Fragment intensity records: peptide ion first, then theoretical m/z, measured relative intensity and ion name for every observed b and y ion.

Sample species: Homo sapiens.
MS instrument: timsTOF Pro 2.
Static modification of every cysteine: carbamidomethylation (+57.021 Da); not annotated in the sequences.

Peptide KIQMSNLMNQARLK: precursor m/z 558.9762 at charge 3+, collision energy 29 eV
[260.197,21] <y2>;[308.200,43] <y5(2+)>;[370.245,22] <b3>;[416.298,28] <y3>;[430.742,33] <y7(2+)>;[487.284,6] <y8(2+)>;
[487.335,87] <y4>;[501.285,22] <b4>;[544.306,24] <y9(2+)>;[587.822,57] <y10(2+)>;[588.317,24] <b5>;[594.797,43] <b10(2+)>;
[615.394,54] <y5>;[630.315,43] <b11(2+)>;[653.342,44] <y11(2+)>;[702.360,63] <b6>;[708.366,26] <b12(2+)>;[717.371,41] <y12(2+)>;
[729.437,100] <y6>;[764.908,19] <b13(2+)>;[773.913,62] <y13(2+)>;[815.444,19] <b7>;[860.477,21] <y7>;[946.485,28] <b8>;
[1060.528,28] <b9>;[1087.604,32] <y9>;[1174.636,19] <y10>;[1188.586,23] <b10>;[1305.677,16] <y11>

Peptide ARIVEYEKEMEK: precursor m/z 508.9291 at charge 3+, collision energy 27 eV
[276.155,17] <y2>;[332.670,19] <y5(2+)>;[341.230,12] <b3>;[366.706,21] <b6(2+)>;[397.192,14] <y6(2+)>;[407.196,9] <y3>;
[431.227,12] <b7(2+)>;[440.298,41] <b4>;[478.723,32] <y7(2+)>;[495.274,16] <b8(2+)>;[536.238,30] <y4>;[543.245,4] <y8(2+)>;
[559.796,26] <b9(2+)>;[569.341,100] <b5>;[625.316,39] <b10(2+)>;[649.321,16] <y10(2+)>;[664.333,40] <y5>;[689.837,19] <b11(2+)>;
[727.371,13] <y11(2+)>;[732.404,42] <b6>;[793.376,15] <y6>;[861.446,36] <b7>;[956.439,12] <y7>;[989.541,7] <b8>;
[1085.482,15] <y8>;[1118.584,10] <b9>;[1184.550,7] <y9>;[1249.625,4] <b10>

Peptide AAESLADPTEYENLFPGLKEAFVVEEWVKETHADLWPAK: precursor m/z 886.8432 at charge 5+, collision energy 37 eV
[272.124,65] <b3>;[315.203,31] <y3>;[359.156,81] <b4>;[472.240,54] <b5>;[519.772,60] <y9(2+)>;[543.277,38] <b6>;
[584.293,65] <y10(2+)>;[614.366,60] <y5>;[658.304,100] <b7>;[697.875,48] <y12(2+)>;[729.393,27] <y6>;[755.357,49] <b8>;
[790.915,39] <y13(2+)>;[800.430,42] <y7>;[855.436,91] <y14(2+)>;[856.405,45] <b9>;[919.957,36] <y15(2+)>;[937.489,37] <y8>;
[969.491,75] <y16(2+)>;[985.447,31] <b10>;[1019.026,42] <y17(2+)>;[1092.560,49] <y18(2+)>;[1148.511,26] <b11>;[1192.600,33] <y20(2+)>;
[1197.579,59] <b22(2+)>;[1391.596,6] <b13>;[1394.743,18] <y12>

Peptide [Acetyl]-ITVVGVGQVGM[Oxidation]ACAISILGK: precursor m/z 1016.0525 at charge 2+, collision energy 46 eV
[317.218,100] <y3>;[430.302,39] <y4>;[517.334,50] <y5>;[630.419,42] <y6>;[701.456,90] <y7>;[861.486,47] <y8>;
[932.523,91] <y9>;[1099.582,76] <b11>;[1170.619,54] <b12>;[1235.649,7] <y12>

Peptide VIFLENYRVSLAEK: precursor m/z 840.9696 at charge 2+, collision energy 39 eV
[347.193,81] <y3>;[360.228,53] <b3>;[473.312,58] <b4>;[547.309,100] <y5>;[602.355,52] <b5>;[646.377,53] <y6>;
[716.398,69] <b6>;[802.478,16] <y7>;[965.541,63] <y8>;[1079.584,52] <y9>;[1208.627,51] <y10>;[1321.711,61] <y11>;
[1405.784,16] <b12>;[1468.779,68] <y12>

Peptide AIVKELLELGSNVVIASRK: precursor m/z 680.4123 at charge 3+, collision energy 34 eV
[390.246,62] <y3>;[443.777,66] <y8(2+)>;[461.283,66] <y4>;[541.334,11] <b5>;[572.346,75] <y11(2+)>;[574.367,92] <y5>;
[654.419,34] <b6>;[673.436,100] <y6>;[683.901,54] <b13(2+)>;[749.951,63] <y14(2+)>;[767.503,37] <b7>;[772.504,53] <y7>;
[825.495,54] <b16(2+)>;[878.520,35] <y16(2+)>;[896.545,99] <b8>;[928.054,66] <y17(2+)>;[1066.651,40] <b10>;[1267.726,36] <b12>

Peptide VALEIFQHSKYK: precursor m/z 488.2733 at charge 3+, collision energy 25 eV
[310.176,82] <y2>;[525.303,88] <y4>;[525.790,78] <y8(2+)>;[590.311,83] <y9(2+)>;[646.854,83] <y10(2+)>;[658.854,100] <b11(2+)>;
[662.362,37] <y5>;[682.372,87] <y11(2+)>;[801.451,57] <b7>;[937.489,60] <y7>;[938.509,37] <b8>

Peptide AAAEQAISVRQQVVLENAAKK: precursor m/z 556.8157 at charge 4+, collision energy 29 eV
[275.208,50] <y2>;[346.245,36] <y3>;[387.229,47] <y7(2+)>;[417.282,47] <y4>;[471.220,43] <b5>;[486.298,40] <y9(2+)>;
[531.325,45] <y5>;[542.257,28] <b6>;[563.304,48] <b11(2+)>;[627.333,100] <b12(2+)>;[655.341,39] <b7>;[660.367,46] <y6>;
[676.868,74] <b13(2+)>;[692.407,52] <y12(2+)>;[726.402,32] <b14(2+)>;[741.941,37] <y13(2+)>;[773.452,51] <y7>;[785.457,51] <y14(2+)>;
[841.999,43] <y15(2+)>;[872.520,17] <y8>;[877.518,31] <y16(2+)>;[941.547,57] <y17(2+)>;[971.588,36] <y9>;[1006.068,39] <y18(2+)>